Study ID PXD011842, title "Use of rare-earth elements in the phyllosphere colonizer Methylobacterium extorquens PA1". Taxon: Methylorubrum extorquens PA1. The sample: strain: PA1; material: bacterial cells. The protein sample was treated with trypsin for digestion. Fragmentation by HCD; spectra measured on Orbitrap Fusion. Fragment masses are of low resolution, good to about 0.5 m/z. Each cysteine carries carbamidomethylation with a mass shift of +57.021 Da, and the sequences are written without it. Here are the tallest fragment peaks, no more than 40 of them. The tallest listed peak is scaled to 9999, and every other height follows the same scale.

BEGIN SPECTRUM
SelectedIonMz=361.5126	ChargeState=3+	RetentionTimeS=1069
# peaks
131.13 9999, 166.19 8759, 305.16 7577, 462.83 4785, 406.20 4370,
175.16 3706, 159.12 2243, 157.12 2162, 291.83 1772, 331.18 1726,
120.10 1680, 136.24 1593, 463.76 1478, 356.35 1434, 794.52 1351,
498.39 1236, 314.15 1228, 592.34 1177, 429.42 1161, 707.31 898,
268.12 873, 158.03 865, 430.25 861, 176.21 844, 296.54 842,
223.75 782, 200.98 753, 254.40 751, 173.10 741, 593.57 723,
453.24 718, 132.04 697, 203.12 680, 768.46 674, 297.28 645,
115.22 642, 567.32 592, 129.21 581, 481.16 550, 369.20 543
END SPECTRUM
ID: SAISDYDRR
Assignment confidence: 99%
Not ruled out: none
Mods: none
Chemical formula: C44H71N15O17
Calculated monoisotopic mass: 1081.5152 Da
Backbone bonds with an ion: 7 of 8
Protein match: 3',5'-cyclic-nucleotide phosphodiesterase (KEC54_04695, A0A1P8QJZ2)
Species: Methylorubrum extorquens
Labelled peaks: [(131.13, "a2+"), (166.19, "y2++"), (305.16, "y4++"), (462.83, "y7++"), (406.20, "y6++"), (175.16, "y1+"), (159.12, "b2+"), (157.12, "y1-H2O+"), (331.18, "y2+"), (136.24, "Y immonium"), (498.39, "y8++"), (314.15, "y2-NH3+"), (592.34, "y4-NH3+"), (707.31, "y5-NH3+"), (223.75, "y3++")]